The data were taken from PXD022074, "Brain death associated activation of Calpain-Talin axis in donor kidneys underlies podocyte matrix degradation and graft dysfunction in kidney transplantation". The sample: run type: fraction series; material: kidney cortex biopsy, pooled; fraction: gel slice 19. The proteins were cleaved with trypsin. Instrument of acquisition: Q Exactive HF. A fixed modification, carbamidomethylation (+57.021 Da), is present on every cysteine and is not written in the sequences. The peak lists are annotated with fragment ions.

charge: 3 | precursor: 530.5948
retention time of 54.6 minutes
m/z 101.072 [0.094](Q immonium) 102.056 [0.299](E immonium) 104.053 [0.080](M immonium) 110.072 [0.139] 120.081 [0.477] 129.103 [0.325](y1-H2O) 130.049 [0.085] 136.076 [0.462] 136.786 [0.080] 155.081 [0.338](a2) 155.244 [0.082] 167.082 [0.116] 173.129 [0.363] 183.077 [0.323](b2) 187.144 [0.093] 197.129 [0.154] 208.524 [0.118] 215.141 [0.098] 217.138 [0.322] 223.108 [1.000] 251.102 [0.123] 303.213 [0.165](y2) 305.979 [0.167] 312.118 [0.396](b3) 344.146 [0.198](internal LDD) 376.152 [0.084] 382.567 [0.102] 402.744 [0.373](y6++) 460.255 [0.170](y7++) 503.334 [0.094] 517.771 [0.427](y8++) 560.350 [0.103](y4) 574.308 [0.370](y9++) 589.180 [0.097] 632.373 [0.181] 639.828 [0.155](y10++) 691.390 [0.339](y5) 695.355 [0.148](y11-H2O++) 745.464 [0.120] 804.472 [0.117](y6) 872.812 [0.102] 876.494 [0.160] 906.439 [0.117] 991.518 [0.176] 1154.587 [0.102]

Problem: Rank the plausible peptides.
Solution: (-17.03)-QAEMLDDLMEKRK (near certain, 99%)

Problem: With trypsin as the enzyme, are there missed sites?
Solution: Count: 2. Location: after K11 and R12.

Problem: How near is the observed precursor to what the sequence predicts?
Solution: The calculated m/z equals 530.5936; accordingly, the error equals +2.3 ppm.

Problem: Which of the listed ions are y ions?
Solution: y2, y4, y5, y6, y7, y8, y9 and y10.